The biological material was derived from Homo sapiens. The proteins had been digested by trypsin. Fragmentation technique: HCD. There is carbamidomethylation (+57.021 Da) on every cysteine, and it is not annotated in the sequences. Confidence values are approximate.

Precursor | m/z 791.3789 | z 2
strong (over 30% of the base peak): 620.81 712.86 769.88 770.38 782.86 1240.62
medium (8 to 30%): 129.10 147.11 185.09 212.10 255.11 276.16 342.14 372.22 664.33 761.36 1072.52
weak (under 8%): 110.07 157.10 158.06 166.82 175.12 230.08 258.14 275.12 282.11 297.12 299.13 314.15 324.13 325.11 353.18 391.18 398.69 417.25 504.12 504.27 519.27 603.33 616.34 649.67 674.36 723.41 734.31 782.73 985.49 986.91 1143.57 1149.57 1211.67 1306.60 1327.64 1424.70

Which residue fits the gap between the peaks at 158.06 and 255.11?
The step is 97.05; proline (P) has residue mass 97.05 and matches it.

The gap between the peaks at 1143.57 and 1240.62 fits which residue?
The step is 97.05; proline (P) has residue mass 97.05 and matches it.

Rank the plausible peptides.
(+43.01)-NPSPASSSHAVLDEK (prob. 99%)

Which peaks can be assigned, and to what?
147.11 y1 | 276.16 y2 | 391.18 y3 | 504.27 y4 | 603.33 y5 | 674.36 y6 | 985.49 y9 | 1072.52 y10 | 1143.57 y11 | 1240.62 y12 | 620.81 y12(2+) | 1327.64 y13 | 664.33 y13(2+) | 1424.70 y14 | 712.86 y14(2+) | 158.06 b1 | 255.11 b2 | 342.14 b3 | 1306.60 b13 | 129.10 y1-H2O | 258.14 y2-H2O | 324.13 b3-H2O | 325.11 b3-NH3 | 314.15 a3 | 782.86 prec-NH3(2+) | 157.10 internal PS-CO | 185.09 internal PS | 353.18 internal PSPA | 110.07 imm H

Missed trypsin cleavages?
None were missed.